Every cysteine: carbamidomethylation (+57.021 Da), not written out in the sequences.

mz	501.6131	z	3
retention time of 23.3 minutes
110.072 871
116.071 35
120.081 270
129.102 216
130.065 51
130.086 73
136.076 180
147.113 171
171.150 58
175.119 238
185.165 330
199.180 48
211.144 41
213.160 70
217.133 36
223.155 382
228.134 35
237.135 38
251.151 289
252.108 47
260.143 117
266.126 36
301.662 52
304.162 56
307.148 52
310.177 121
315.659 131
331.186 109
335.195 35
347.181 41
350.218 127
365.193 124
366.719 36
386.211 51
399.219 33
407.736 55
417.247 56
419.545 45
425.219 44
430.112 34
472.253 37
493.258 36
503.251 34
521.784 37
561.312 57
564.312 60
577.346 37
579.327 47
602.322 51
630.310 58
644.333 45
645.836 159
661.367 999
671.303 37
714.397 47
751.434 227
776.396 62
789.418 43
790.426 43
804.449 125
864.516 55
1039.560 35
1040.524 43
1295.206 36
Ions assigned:
- 661.367: y5
- 110.072: H immonium
- 223.155: int(HI-28)
- 185.165: a2
- 251.151: int(HI)
- 120.081: F immonium
- 175.119: y1
- 645.836: y10^2
- 350.218: b3
- 365.193: int(HIN)
- 331.186: y5^2
- 213.160: b2
- 564.312: y4
- 417.247: y3
- 304.162: y2
- 386.211: y6-18^2
- 714.397: b6
- 252.108: int(NH)
- 644.333: y5-17
- 790.426: y6 13C
- 1040.524: y8
- 789.418: y6
- 237.135: int(VH)
- 577.346: b5
- 266.126: int(HQ)
- 228.134: int(IN)
Ranking: {"IVHINHQPFLER": "99%"}
Mass error: +1.4 ppm; Protein: Probable ATP-dependent RNA helicase DDX5 (DDX5, P17844); Position in protein: 153-164; Precursor neutral mass: 1501.817 Da; Residues whose order the peaks leave open: I1-V2

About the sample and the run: Species of origin: Homo sapiens. The sample: run type: fraction series; strain: Hep3B; material: cells; health: hepatocellular carcinoma; method: Q Exactive, data-dependent LC-MS/MS; fraction: fraction 12. Tandem mass spectra were obtained by HCD.